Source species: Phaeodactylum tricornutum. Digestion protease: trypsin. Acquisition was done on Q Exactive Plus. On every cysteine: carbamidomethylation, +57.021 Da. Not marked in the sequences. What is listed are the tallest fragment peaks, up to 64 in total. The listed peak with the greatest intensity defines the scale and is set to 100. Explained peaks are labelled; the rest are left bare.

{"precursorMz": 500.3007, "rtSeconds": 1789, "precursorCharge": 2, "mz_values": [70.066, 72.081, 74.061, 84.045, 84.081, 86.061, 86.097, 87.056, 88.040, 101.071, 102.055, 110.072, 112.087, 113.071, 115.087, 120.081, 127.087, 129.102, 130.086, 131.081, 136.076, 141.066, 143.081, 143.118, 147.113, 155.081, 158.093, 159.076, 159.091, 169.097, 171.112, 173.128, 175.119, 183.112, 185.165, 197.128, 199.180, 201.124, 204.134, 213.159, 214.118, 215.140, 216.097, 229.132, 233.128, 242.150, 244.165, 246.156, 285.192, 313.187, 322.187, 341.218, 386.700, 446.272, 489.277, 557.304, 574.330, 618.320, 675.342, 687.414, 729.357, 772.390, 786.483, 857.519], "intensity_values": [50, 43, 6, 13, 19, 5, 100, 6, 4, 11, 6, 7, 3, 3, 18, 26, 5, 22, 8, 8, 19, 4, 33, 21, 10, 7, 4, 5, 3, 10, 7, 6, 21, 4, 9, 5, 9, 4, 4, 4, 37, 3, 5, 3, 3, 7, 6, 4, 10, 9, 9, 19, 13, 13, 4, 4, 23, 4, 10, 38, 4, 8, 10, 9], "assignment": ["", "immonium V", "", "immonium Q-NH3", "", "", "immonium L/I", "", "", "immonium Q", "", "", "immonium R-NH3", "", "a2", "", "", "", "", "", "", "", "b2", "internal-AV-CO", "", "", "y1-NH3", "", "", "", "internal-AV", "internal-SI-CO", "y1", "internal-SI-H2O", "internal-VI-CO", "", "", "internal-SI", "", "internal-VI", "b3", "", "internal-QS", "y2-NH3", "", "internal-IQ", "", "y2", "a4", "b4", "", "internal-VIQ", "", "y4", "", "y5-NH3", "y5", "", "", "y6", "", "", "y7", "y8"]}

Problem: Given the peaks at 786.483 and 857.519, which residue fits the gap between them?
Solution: Gap 71.036: alanine (A), residue mass 71.037.

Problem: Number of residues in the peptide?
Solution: 10 amino acid residues.

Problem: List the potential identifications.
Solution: AAAVIQSIAR (confidence 99%)

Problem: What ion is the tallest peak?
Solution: Peak m/z 86.097 -> immonium L/I: the immonium ion of leucine or isoleucine.

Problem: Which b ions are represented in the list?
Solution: b2, b3 and b4.

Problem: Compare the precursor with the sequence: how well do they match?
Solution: The m/z should be 500.3009 in theory, so the error is -0.4 ppm.